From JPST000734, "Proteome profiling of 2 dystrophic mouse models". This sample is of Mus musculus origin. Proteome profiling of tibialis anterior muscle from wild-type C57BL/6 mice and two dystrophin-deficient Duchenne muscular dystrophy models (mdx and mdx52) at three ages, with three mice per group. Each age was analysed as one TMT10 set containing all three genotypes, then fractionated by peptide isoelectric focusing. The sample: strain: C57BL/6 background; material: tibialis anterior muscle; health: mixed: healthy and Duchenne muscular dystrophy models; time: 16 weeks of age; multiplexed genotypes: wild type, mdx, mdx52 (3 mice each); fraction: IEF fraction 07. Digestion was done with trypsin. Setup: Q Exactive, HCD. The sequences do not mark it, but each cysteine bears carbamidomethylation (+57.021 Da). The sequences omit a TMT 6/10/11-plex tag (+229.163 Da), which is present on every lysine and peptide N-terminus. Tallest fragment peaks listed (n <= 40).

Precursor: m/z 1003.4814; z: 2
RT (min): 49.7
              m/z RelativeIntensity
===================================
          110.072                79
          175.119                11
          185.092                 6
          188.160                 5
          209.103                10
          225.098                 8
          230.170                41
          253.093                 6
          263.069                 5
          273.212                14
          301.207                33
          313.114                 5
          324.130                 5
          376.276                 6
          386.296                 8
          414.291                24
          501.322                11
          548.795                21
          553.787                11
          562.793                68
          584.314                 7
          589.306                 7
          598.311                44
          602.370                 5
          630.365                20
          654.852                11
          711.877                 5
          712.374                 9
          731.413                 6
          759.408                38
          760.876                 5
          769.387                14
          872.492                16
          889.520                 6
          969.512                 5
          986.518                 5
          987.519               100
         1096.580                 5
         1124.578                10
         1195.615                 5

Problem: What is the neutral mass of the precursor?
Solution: Taking the proton mass 1.00728 off the m/z and then multiplying by 2 gives 2004.948 Da.

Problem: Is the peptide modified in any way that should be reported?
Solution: Modifications to report: none.

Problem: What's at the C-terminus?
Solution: Methionine (M).

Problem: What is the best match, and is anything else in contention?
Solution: AISEELDHALNDMTSM (confidence 90%)

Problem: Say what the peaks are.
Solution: 110.072 [imm(H)], 209.103 [internal-HA], 225.098 [internal-DH-CO], 230.170 [cleaved tag], 253.093 [internal-DH], 273.212 [a1], 301.207 [b1], 324.130 [internal-DHA], 386.296 [a2], 414.291 [b2], 501.322 [b3], 553.787 [b8-H2O^2], 562.793 [b8^2], 589.306 [b9-H2O^2], 598.311 [b9^2], 602.370 [a4], 630.365 [b4], 654.852 [b10^2], 711.877 [b11^2], 731.413 [a5], 759.408 [b5], 760.876 [b12-NH3^2], 769.387 [b12^2], 872.492 [b6], 969.512 [b7-H2O], 987.519 [b7], 1096.580 [a8], 1124.578 [b8], 1195.615 [b9]

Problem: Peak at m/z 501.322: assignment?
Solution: Ion b3 is the peak at m/z 501.322: the first 3 residues (AIS), charge 1+.

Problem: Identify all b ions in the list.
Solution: b1, b2, b3, b4, b5, b6, b7, b8, b9, b10, b11 and b12.

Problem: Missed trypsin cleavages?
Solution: Missed cleavages: none.